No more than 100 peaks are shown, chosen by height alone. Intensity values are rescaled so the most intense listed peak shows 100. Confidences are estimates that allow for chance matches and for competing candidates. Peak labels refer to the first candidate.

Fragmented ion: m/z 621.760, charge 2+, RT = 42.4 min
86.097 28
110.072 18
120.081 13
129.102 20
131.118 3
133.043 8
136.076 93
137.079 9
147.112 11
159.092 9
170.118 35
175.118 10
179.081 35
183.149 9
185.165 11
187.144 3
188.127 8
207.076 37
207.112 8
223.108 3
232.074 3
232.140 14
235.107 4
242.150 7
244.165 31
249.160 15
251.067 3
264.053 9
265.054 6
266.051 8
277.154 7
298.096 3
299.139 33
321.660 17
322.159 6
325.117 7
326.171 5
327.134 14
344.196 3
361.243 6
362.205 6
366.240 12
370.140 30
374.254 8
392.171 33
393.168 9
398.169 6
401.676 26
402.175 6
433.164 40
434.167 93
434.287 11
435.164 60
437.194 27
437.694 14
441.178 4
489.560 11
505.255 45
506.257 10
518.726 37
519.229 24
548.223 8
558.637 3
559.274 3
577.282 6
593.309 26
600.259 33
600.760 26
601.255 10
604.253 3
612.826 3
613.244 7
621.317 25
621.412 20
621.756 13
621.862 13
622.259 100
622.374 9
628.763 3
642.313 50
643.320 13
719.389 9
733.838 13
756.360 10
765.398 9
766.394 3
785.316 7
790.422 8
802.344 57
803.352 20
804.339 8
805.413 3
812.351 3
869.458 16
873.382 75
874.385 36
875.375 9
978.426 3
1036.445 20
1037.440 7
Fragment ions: imm. L/I (86.097) | imm. H (110.072) | imm. C(cam) (133.043) | imm. Y (136.076) | imm. Y iso1 (137.079) | y1 (175.118) | a1 (179.081) | b1 (207.076) | internal YA-CO (207.112) | internal AC[Carbamidomethyl] (232.074) | y2 (232.140) | internal YA (235.107) | internal C[Carbamidomethyl]H (298.096) | y5++ (321.660) | y5++ iso1 (322.159) | b2 (370.140) | y3 (392.171) | y6++ (401.676) | y6++ iso1 (402.175) | y7++ (437.194) | y7++ iso1 (437.694) | b3 (441.178) | y4 (505.255) | y4 iso1 (506.257) | y8++ (518.726) | y8++ iso1 (519.229) | p-NH3++ (613.244) | p++ (621.756) | y5 (642.313) | y5 iso1 (643.320) | y6-NH3 (785.316) | y6 (802.344) | y6 iso1 (803.352) | y7 (873.382) | y7 iso1 (874.385) | y8 (1036.445) | y8 iso1 (1037.440)
Match: [Carbamyl]-YYAC[Carbamidomethyl]HLC[Carbamidomethyl]GR (99%)
PTMs: carbamylation on the N-terminus, carbamidomethylation on C4 and carbamidomethylation on C7
Calculated mass: 1241.5070 Da
Explained intensity: 48%
Bond coverage: 8 of 8
Measured neutral mass: 1241.505 Da
Stretches of unproven order: none

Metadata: Organism(s): Homo sapiens. Conditions of this sample: strain: U2OS; treatment: hydroxyurea; time: 24 h; extract: His10-SUMO-2 conjugate purification (denaturing). Proteolysis: trypsin. Spectra were acquired by HCD fragmentation.